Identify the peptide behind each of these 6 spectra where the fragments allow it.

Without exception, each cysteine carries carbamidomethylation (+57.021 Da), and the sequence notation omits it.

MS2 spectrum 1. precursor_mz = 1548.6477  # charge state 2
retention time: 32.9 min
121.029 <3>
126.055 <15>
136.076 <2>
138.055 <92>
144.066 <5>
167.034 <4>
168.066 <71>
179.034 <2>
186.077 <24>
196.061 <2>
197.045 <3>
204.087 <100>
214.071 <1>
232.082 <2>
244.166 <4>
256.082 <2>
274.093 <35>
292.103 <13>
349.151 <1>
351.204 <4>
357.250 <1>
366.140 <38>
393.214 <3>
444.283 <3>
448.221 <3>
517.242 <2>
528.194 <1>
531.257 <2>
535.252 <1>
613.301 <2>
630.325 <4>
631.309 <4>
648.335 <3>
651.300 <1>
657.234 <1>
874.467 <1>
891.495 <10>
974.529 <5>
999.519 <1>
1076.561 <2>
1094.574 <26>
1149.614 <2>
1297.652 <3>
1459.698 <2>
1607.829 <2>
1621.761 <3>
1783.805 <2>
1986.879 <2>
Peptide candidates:
1. YANVSLPK carrying about 2205 Da of N-glycan of unsettled composition	0.90
Interpreted peaks:
204.09	HexNAc oxonium
138.06	HexNAc fragment oxonium
168.07	HexNAc-2H2O oxonium
366.14	HexHexNAc oxonium
274.09	NeuAc-H2O oxonium
1094.57	Y1
186.08	HexNAc-H2O oxonium
292.10	NeuAc oxonium
891.50	Y0
144.07	HexNAc fragment oxonium
631.31	b6-NH3
630.33	b6-H2O
244.17	y2
1297.65	Y2
1621.76	Y4
444.28	y4
448.22	b4
648.34	b6
1459.70	Y3
1783.81	Y5
517.24	b5-H2O
136.08	Imm-Y
357.25	y3
535.25	b5
528.19	Hex2HexNAc oxonium
349.15	b3
657.23	HexHexNAcNeuAc oxonium

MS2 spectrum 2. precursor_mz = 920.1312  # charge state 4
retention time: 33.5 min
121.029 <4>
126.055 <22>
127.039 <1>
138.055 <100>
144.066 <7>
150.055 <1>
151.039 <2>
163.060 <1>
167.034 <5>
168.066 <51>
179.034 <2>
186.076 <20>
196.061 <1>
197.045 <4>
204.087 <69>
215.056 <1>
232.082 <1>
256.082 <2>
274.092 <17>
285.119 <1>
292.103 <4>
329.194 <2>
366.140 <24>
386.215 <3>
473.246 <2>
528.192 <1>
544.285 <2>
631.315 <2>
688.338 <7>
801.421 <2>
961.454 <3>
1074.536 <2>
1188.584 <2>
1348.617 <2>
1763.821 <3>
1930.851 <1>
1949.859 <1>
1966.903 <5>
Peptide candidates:
1. NSTLCNLCIGSASGPGR and an N-glycan of composition HexNAc4Hex5NeuAc1 (+1913.677 Da), position not fixed by the fragments	0.90
Interpreted peaks:
138.06	HexNAc fragment oxonium
204.09	HexNAc oxonium
168.07	HexNAc-2H2O oxonium
366.14	HexHexNAc oxonium
186.08	HexNAc-H2O oxonium
274.09	NeuAc-H2O oxonium
144.07	HexNAc fragment oxonium
688.34	y8
1966.90	Y1
292.10	NeuAc oxonium
1763.82	Y0
961.45	y10
386.22	y4
473.25	y5
801.42	y9
1188.58	y12
1348.62	y13
544.29	y6
631.32	y7
329.19	y3
1074.54	y11
528.19	Hex2HexNAc oxonium
285.12	b3-H2O

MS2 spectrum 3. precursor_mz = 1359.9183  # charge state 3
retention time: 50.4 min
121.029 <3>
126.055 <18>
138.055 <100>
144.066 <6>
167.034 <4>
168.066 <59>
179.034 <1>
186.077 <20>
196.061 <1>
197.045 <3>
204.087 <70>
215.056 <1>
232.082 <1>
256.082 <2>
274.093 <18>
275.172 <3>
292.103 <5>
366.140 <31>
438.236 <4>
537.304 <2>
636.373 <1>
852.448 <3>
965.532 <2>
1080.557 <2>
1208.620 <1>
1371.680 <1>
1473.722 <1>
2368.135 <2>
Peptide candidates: no reliable match

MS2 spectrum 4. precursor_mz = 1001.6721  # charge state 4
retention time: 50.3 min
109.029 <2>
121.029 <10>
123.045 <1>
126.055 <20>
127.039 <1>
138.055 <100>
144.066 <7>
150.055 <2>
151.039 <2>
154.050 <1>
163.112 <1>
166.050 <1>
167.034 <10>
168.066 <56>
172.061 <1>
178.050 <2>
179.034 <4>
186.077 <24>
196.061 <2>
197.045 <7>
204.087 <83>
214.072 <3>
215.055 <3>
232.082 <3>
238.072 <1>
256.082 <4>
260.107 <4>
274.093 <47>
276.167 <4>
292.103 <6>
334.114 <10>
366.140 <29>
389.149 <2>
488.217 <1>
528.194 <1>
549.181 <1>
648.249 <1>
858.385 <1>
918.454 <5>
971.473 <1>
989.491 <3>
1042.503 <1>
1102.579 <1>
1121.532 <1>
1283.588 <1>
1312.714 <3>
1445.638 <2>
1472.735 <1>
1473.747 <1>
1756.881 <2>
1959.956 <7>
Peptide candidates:
1. VCLDCPLLAPLN(+2245.80)DTR as its M+1 isotope	0.90
Monoisotopic mass: 4001.6638 Da; Protein's organism: Equus caballus
Interpreted peaks:
138.06	HexNAc fragment oxonium
204.09	HexNAc oxonium
168.07	HexNAc-2H2O oxonium
274.09	NeuAc-H2O oxonium
366.14	HexHexNAc oxonium
186.08	HexNAc-H2O oxonium
144.07	HexNAc fragment oxonium
1959.96	Y1
292.10	NeuAc oxonium
260.11	b2
276.17	y2
389.15	CLD internal
1756.88	Y0
971.47	b8
528.19	Hex2HexNAc oxonium
488.22	b4
1042.50	b9
858.39	b7
648.25	b5
549.18	CLDC internal

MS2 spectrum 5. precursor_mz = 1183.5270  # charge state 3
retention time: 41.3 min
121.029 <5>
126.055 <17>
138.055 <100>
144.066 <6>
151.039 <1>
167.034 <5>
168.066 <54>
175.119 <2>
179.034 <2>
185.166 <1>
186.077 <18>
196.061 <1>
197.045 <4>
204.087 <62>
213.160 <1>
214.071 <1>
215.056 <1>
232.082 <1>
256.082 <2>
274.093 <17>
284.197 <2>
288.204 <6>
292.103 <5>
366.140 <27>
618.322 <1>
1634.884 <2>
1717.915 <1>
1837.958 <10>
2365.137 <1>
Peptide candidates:
1. VLAITYLN(+1913.68)ESQDLR	0.90
Monoisotopic mass: 3547.5446 Da; Protein's organism: Equus caballus
Interpreted peaks:
138.06	HexNAc fragment oxonium
204.09	HexNAc oxonium
168.07	HexNAc-2H2O oxonium
366.14	HexHexNAc oxonium
186.08	HexNAc-H2O oxonium
274.09	NeuAc-H2O oxonium
1837.96	Y1
288.20	y2
144.07	HexNAc fragment oxonium
292.10	NeuAc oxonium
284.20	b3
1634.88	Y0
175.12	y1
213.16	b2
618.32	y5
2365.14	Y4
185.17	a2

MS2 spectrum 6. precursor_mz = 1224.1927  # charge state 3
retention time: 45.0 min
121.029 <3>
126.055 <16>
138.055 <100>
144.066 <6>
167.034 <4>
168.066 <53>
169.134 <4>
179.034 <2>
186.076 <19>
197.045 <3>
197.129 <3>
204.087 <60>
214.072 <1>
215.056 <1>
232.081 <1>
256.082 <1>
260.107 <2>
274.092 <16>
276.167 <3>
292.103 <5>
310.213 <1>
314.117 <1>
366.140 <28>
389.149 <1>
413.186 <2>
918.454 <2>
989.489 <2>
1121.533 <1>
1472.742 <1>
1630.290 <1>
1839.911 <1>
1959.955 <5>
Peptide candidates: unassigned

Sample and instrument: The sample under study is from Equus caballus. The enzyme used for digestion was trypsin. Spectrometer: Q Exactive.